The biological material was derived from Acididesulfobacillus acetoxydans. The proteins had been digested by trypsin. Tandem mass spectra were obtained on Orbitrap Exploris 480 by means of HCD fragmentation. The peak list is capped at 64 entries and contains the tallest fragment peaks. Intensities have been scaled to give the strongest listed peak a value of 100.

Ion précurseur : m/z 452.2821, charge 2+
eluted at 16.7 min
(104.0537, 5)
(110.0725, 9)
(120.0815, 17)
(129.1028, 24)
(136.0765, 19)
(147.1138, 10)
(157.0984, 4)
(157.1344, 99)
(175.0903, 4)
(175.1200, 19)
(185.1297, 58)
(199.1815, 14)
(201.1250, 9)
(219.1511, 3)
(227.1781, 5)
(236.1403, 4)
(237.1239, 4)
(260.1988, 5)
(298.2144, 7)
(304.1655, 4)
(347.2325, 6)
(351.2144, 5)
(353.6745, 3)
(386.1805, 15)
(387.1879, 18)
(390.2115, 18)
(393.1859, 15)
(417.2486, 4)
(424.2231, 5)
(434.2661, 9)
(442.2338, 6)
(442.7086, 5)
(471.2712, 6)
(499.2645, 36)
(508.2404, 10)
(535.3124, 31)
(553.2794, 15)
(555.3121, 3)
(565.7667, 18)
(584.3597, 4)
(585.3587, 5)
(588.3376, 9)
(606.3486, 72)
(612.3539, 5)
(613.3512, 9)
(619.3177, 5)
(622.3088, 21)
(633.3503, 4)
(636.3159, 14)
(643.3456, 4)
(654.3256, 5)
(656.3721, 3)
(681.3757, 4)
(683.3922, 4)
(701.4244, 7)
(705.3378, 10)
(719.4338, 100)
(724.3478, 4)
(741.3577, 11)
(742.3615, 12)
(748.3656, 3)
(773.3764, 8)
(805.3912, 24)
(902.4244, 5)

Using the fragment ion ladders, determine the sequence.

With m/z 452.2821 and charge 2+, the precursor has a neutral mass of 902.550 Da.

With water plus a proton (19.018) as the starting point, the y ladder from the C-terminus reads:
y1 147.1138: +128.0960 = K
y2 260.1988: +113.0850 = L/I
y3 347.2325: +87.0337 = S
y4 434.2661: +87.0336 = S
y5 535.3124: +101.0463 = T
y6 606.3486: +71.0362 = A
y7 719.4338: +113.0852 = L/I
From the end of the y ladder to the whole peptide (MH+): 184.12 = a gap (could be A + L/I, in either order)

Here is the b series, read from the N-terminus and starting from a proton (1.007):
b2 185.1297: +184.1224 = a gap (could be A + L/I, in either order)
b3 298.2144: +113.0847 = L/I

Result: [184.1224]LATSSLK, incomplete where a mass is shown. Each L may be isoleucine.

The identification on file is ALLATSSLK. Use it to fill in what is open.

184.1224 Da is AL, whose residues add up to 184.121.
The peptide's calculated mass is 902.544 Da.

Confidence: 99%
Identified fragments: 719.4338 = y7, 157.1344 = a2, 606.3486 = y6, 185.1297 = b2, 535.3124 = y5, 129.1028 = y1-H2O, 199.1815 = int. LL-CO, 147.1138 = y1, 588.3376 = y6-H2O, 434.2661 = y4, 201.1250 = int. SL, 298.2144 = b3, 701.4244 = y7-H2O, 347.2325 = y3, 351.2144 = y7-H2O^2, 260.1988 = y2, 227.1781 = int. LL
Probably co-isolated: NRDLISTYTNR [z=3] - 175.1200 = y1, 386.1805 = b3, 390.2115 = y3, 499.2645 = b4, 553.2794 = y4, 612.3539 = b5, 654.3256 = y5, 741.3577 = y6